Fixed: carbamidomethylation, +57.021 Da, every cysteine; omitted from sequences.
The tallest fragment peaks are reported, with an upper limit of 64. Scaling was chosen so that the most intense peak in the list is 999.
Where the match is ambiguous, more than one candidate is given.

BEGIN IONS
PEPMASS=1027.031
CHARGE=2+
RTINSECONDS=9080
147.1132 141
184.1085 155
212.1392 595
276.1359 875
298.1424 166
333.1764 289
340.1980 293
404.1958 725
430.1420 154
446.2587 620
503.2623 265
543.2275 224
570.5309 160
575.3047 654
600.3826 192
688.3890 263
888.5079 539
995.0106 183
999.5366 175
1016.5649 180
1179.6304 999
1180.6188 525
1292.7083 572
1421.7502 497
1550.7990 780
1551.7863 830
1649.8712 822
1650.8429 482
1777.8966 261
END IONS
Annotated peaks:
* 147.1132 = y_1
* 333.1764 = y_3
* 446.2587 = y_4
* 575.3047 = y_5
* 688.3890 = y_6
* 888.5079 = y_8
* 1016.5649 = y_9
* 1179.6304 = y_10
* 1292.7083 = y_11
* 1421.7502 = y_12
* 1550.7990 = y_13
* 1649.8712 = y_14
* 276.1359 = b_2
* 404.1958 = b_3
* 503.2623 = b_4
* 1777.8966 = b_15
* 999.5366 = y_9-NH3
* 212.1392 = b_2-CH4SO
* 340.1980 = b_3-CH4SO
Peptide candidates:
1. M[+15.9949]KQVEELYQSLLELGEK [almost certain, 99%]
Modified residues: oxidation on M1; Taxon: Mus musculus; Stretches of unproven order: M1-K2, S10-L11

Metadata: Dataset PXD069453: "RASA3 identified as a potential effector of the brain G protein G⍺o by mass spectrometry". The sample was prepared from Mus musculus. Experimental condition: material: whole brain lysate immunoprecipitate; treatment: anti-Gαo IP, GTPγS; dose: 100 µM nucleotide; extract: gel plug in-gel tryptic digest. The proteins underwent trypsin digestion. Spectra were acquired on Q Exactive Plus.